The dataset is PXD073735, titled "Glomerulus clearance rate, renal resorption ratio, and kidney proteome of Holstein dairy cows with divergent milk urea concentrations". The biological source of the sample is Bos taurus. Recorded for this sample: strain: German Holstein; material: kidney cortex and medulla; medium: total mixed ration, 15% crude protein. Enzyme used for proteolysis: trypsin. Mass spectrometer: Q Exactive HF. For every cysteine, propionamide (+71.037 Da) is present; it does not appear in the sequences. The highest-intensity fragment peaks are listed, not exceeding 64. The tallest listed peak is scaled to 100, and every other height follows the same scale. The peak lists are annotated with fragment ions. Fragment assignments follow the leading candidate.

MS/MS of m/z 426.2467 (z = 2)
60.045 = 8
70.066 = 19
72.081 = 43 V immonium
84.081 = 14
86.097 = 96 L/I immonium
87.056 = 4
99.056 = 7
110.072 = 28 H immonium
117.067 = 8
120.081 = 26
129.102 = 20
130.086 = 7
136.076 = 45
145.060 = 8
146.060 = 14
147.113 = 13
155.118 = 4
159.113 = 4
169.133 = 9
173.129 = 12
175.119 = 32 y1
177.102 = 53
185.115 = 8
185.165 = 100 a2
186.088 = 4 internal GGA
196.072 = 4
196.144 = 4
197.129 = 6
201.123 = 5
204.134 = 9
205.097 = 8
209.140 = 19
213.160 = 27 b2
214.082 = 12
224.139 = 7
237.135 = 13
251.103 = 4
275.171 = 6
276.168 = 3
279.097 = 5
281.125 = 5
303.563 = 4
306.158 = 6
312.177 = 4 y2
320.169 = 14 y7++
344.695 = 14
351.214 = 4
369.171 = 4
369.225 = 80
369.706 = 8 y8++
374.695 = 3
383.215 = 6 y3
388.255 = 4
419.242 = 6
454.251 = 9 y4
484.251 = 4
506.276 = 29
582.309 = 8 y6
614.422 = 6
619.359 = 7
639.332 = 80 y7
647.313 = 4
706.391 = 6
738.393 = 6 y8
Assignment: LVGGAAAHR
Certainty: 99%
Other possibilities: none found
PTMs: none; Calculated monoisotopic mass: 850.4773 Da; Precursor mass error: +1.8 ppm; From protein: Nicotinate-nucleotide pyrophosphorylase [carboxylating] (QPRT, Q3T063); Protein positions: 153-161; Precursor neutral mass: 850.479 Da; Cleavage: one end was not made by the enzyme; Residues whose order the peaks leave open: G4-A5